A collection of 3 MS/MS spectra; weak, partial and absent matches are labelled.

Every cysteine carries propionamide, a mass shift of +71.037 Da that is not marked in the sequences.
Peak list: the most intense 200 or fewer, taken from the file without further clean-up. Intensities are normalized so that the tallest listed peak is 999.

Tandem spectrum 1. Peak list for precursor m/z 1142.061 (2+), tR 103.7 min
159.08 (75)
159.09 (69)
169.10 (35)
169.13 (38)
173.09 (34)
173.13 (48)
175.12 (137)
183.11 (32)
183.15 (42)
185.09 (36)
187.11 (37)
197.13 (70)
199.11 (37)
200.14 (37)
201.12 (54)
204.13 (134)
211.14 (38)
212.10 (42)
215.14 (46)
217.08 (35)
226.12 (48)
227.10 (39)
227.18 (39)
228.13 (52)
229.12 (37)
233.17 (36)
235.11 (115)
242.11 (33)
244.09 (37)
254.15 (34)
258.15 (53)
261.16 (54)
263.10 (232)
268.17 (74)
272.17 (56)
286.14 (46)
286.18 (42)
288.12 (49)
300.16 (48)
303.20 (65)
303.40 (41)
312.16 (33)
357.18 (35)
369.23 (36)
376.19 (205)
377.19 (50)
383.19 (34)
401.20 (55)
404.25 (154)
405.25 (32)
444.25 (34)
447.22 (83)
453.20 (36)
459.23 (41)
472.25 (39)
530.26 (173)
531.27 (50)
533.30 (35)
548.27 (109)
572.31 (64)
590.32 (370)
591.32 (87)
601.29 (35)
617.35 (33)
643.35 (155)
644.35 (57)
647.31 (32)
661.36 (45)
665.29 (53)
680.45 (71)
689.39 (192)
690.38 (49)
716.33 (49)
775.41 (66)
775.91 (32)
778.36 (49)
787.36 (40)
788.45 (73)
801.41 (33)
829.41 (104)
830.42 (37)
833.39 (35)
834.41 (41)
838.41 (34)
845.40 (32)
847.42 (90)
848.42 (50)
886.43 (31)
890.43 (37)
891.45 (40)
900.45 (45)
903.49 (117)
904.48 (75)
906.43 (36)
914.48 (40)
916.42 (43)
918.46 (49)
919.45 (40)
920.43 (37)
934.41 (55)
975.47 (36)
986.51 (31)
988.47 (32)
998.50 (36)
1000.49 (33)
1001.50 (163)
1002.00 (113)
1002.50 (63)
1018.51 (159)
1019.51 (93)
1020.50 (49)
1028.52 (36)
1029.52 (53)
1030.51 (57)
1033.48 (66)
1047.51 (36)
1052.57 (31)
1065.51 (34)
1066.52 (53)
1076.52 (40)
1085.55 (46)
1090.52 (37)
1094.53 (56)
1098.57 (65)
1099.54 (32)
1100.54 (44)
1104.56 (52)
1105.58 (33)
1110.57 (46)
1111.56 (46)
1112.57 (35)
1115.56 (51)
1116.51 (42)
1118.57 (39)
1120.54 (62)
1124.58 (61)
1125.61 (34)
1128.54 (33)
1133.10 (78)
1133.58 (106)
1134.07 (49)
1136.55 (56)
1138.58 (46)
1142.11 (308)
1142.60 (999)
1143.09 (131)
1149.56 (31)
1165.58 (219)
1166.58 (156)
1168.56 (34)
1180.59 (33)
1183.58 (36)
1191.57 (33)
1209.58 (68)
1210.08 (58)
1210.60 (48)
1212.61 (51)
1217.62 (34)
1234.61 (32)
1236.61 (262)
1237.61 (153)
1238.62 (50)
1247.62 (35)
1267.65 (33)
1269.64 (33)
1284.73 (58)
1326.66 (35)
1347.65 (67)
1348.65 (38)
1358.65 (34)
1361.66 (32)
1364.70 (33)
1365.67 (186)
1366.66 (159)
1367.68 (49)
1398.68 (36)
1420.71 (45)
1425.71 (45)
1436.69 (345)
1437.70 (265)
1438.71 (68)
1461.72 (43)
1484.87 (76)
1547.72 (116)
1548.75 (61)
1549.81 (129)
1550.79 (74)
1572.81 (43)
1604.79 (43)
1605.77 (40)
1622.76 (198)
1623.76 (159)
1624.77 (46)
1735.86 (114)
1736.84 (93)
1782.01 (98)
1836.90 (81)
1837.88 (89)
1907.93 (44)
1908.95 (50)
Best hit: no reliable match

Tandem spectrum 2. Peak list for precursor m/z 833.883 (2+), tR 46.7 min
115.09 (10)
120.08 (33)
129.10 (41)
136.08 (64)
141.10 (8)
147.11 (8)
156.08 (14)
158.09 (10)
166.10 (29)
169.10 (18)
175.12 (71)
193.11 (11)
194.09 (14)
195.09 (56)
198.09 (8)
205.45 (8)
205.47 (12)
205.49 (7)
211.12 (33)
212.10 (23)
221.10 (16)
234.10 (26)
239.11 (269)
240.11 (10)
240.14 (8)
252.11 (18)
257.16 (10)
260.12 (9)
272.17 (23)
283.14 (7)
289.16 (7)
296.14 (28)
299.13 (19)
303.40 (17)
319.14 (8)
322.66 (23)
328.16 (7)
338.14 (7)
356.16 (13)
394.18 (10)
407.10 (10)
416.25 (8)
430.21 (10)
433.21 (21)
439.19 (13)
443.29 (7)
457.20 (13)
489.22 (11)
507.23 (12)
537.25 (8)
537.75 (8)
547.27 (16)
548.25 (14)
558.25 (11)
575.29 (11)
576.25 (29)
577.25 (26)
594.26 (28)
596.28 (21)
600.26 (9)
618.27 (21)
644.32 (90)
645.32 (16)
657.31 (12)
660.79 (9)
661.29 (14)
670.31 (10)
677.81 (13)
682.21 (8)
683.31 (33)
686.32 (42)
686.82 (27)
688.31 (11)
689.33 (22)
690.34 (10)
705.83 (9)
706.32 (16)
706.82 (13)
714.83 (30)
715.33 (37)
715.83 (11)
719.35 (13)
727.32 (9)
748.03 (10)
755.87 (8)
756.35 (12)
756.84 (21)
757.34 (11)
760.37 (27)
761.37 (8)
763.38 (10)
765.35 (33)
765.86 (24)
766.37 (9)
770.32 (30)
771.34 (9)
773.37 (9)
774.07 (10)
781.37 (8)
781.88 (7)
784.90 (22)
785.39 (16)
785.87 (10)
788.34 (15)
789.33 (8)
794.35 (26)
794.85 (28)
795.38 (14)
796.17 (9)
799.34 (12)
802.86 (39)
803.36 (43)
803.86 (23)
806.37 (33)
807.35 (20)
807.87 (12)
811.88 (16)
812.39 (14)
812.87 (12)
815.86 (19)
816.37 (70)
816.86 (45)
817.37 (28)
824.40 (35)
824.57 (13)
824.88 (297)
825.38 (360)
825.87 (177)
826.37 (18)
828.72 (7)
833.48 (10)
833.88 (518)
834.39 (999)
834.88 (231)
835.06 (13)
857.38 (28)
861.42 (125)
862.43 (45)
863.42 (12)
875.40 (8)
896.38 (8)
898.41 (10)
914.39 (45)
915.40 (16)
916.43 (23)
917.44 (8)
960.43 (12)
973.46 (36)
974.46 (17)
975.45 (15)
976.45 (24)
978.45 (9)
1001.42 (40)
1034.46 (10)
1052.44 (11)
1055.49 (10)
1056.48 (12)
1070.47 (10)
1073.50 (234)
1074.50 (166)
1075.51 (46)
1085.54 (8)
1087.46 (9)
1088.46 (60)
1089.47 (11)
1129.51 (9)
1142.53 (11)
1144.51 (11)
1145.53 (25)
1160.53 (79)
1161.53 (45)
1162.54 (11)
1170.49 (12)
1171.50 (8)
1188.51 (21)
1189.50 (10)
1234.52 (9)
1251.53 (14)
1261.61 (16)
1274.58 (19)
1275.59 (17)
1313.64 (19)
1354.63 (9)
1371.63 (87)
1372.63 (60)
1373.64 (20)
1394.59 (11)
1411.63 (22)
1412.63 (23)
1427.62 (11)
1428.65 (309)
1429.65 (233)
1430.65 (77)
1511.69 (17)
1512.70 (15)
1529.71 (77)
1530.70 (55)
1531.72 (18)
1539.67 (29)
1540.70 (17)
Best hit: HTGPNSPDTAND[-18.0106]GFVR
How sure: high, 85%
Matched peaks: y1 175.12; y5 575.29; y6 689.33; y7 760.37; y8 861.42; y9 976.45; y10 1073.50; y10++ 537.25; y11 1160.53; y12 1274.58; y13 1371.63; y13++ 686.32; y14 1428.65; y14++ 714.83; y15 1529.71; y15++ 765.35; b2 239.11; b3 296.14; b5 507.23; b6 594.26; y1-NH3 158.09; y2-NH3 257.16; y10-H2O 1055.49; y10-NH3 1056.48; y13-NH3++ 677.81; y14-NH3 1411.63; y14-H2O++ 705.83; y14-NH3++ 706.32; y15-H2O 1511.69; y15-H2O++ 756.35; y15-NH3++ 756.84; b2-H2O 221.10; b5-H2O 489.22; b6-H2O 576.25; b8-H2O 788.34; a2 211.12; parent-H2O++ 824.88; parent++ 833.88; int. PN 212.10; int. PNS 299.13; int. GPNS 356.16; imm(F) 120.08; b2 isotope 240.11; y10++ isotope 537.75; y13++ isotope 686.82; y6 isotope 690.34; y14-NH3++ isotope 706.82; y14++ isotope 715.33; y14++ 2nd isotope 715.83; y15-NH3++ isotope 757.34; y7 isotope 761.37; y15++ isotope 765.86; parent-H2O++ isotope 825.38; parent-H2O++ 2nd isotope 825.87; parent-H2O++ 3rd isotope 826.37; parent++ isotope 834.39; y8 isotope 862.43; y10 isotope 1074.50; y10 2nd isotope 1075.51; y11 isotope 1161.53; y11 2nd isotope 1162.54; y12 isotope 1275.59; y13 isotope 1372.63; y13 2nd isotope 1373.64; y14-NH3 isotope 1412.63; y14 isotope 1429.65; y14 2nd isotope 1430.65; y15-H2O isotope 1512.70; y15 isotope 1530.70

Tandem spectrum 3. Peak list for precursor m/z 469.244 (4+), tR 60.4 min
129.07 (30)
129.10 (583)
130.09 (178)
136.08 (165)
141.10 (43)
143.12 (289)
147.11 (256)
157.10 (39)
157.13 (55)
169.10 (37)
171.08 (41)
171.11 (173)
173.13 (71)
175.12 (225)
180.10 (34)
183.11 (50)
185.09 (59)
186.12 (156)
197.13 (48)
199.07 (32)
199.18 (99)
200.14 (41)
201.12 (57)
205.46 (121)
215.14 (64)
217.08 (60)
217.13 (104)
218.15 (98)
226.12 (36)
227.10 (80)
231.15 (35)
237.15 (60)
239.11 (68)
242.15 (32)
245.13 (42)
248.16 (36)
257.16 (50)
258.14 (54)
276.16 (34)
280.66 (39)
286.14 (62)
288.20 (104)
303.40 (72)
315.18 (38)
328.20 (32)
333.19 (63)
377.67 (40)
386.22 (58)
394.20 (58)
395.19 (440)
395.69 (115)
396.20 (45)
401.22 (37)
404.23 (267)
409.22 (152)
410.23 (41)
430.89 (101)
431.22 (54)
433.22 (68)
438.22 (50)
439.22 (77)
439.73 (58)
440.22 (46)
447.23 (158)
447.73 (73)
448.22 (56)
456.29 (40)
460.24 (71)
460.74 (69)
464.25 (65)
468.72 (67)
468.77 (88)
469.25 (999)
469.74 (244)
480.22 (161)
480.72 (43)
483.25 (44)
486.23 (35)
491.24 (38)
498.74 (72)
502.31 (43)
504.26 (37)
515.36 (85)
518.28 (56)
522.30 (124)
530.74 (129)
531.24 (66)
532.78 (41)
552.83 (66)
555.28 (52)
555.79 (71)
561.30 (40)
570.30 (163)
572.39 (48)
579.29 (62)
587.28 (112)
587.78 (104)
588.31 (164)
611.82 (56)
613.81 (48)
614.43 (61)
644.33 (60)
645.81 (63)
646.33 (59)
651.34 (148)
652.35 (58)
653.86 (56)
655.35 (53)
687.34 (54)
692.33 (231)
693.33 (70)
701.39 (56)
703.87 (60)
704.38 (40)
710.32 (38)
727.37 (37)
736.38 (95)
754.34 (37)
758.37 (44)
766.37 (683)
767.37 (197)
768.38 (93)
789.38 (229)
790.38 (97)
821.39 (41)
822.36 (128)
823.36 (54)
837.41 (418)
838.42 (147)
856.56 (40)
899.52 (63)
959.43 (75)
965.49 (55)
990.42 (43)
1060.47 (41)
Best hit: AGKFPSLLTHNEN[+0.9840]M[+15.9949]VAK
How sure: moderate, 75%
Could also be: AGKFPSLLTHN[+0.9840]ENM[+15.9949]VAK (very low, 20%)
Too few site-determining ions to place the modification firmly.
Matched peaks (top candidate): y1 147.11; y2 218.15; y4 464.25; y5 579.29; y7 822.36; y8 959.43; y8++ 480.22; y9 1060.47; y9++ 530.74; y10++ 587.28; y12++ 687.34; b2 129.07; b3 257.16; b4 404.23; b6 588.31; b7 701.39; y1-H2O 129.10; y1-NH3 130.09; y2-H2O 200.14; y2-NH3 201.12; y4-NH3 447.23; y8-CH4SO++ 448.22; y9-CH4SO++ 498.74; y10-CH4SO++ 555.28; b4-H2O 386.22; b6-H2O 570.30; b10-NH3++ 518.28; int. GKF 333.19; y8++ isotope 480.72; y9++ isotope 531.24; y10-CH4SO++ isotope 555.79; y10++ isotope 587.78; y7 isotope 823.36

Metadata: The specimen is from Homo sapiens. The study examines how H3.3K27M oncohistones drive CREB5/ID1 expression to sustain stem-like states in diffuse intrinsic pontine glioma cells, and how CREB5 cooperates with BRG1. Flag-tag immunoprecipitation coupled with mass spectrometry was used to identify interaction partners of a Flag-tagged bait, compared with an empty-vector control. Conditions of this sample: material: anti-Flag immunoprecipitate from whole-cell lysate; extract: Flag affinity pull-down, SDS-PAGE gel bands. The proteins were cleaved with trypsin. MS/MS on Q Exactive HF, fragmentation by HCD.